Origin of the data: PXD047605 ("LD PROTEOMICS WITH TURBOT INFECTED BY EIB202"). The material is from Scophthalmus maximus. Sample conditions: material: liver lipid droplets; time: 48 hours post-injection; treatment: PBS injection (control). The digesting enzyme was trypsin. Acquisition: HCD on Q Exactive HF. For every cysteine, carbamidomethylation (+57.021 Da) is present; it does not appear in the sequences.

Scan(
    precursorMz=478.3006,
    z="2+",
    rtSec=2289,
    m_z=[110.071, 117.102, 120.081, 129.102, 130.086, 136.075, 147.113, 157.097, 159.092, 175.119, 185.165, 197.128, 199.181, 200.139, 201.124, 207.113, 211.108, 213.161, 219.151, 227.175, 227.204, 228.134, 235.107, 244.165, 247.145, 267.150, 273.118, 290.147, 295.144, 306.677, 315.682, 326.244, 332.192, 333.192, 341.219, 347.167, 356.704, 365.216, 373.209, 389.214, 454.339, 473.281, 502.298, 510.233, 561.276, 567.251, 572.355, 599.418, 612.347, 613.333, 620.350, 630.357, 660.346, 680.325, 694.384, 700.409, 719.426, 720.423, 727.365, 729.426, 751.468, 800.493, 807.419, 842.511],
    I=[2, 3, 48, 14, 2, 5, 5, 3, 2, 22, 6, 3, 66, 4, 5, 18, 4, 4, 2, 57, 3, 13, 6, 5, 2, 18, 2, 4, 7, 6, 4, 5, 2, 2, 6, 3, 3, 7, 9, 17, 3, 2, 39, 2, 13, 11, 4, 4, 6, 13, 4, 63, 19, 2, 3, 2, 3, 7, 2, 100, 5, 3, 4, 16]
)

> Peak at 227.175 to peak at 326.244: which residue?
The difference is 99.069, which corresponds to valine (V), residue mass 99.068.

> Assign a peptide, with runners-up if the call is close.
1) LLVQIVDR [0.99]

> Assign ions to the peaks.
y1 at 175.12, internal-LV-CO at 185.17, a2 at 199.18, internal-VQ-CO at 200.14, internal-LV at 213.16, b2 at 227.18, internal-VQ at 228.13, y2-NH3 at 273.12, y2 at 290.15, y5-H2O²⁺ at 306.68, y5²⁺ at 315.68, b3 at 326.24, internal-LVQ at 341.22, y6-NH3²⁺ at 356.70, y6²⁺ at 365.22, y3 at 389.21, y4 at 502.30, y5-H2O at 612.35, y5-NH3 at 613.33, y5 at 630.36, y6 at 729.43, y7 at 842.51